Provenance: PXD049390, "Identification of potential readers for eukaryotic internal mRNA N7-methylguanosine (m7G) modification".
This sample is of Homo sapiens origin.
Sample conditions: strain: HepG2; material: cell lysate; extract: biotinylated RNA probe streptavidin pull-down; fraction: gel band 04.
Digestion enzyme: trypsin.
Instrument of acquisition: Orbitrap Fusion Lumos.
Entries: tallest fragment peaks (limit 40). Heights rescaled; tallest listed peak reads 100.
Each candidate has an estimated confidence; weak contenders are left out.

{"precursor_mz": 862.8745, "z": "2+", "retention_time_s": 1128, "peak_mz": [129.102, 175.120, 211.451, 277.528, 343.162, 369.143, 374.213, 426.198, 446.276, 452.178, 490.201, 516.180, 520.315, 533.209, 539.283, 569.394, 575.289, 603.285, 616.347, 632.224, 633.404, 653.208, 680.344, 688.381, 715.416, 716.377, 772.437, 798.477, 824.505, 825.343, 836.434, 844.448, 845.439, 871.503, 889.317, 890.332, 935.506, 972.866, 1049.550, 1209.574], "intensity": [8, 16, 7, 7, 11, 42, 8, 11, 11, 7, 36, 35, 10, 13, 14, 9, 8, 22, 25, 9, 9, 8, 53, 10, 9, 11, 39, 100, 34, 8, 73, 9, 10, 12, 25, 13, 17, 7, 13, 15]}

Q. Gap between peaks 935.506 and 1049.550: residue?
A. A difference of 114.044 is observed; it matches asparagine (N), residue mass 114.043.

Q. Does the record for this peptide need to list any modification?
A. Yes, it has cyclisation to pyroglutamate on the N-terminus, oxidation on M4, carbamidomethylation on C5 and oxidation on M11.

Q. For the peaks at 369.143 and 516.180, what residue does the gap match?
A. The step is 147.037; methionine (M) with oxidation has residue mass 147.035 and matches it.

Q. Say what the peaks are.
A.
| m/z | ion |
|---|---|
| 175.120 | y1 |
| 446.276 | y4 |
| 680.344 | y6 |
| 836.434 | y8 |
| 935.506 | y9 |
| 1049.550 | y10 |
| 1209.574 | y11 |
| 369.143 | b3 |
| 516.180 | b4 |
| 889.317 | b7 |
| 616.347 | y6-CH4SO |
| 715.416 | y7-CH4SO |
| 772.437 | y8-CH4SO |
| 871.503 | y9-CH4SO |
| 452.178 | b4-CH4SO |

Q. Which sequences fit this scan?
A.
1. (-17.03)-QEQM(+15.99)C(+57.02)NVGVSM(+15.99)GLTR | 0.99

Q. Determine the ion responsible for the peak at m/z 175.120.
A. The ion y1 gives the peak at m/z 175.120; it corresponds to the last residue (R), charge 1+.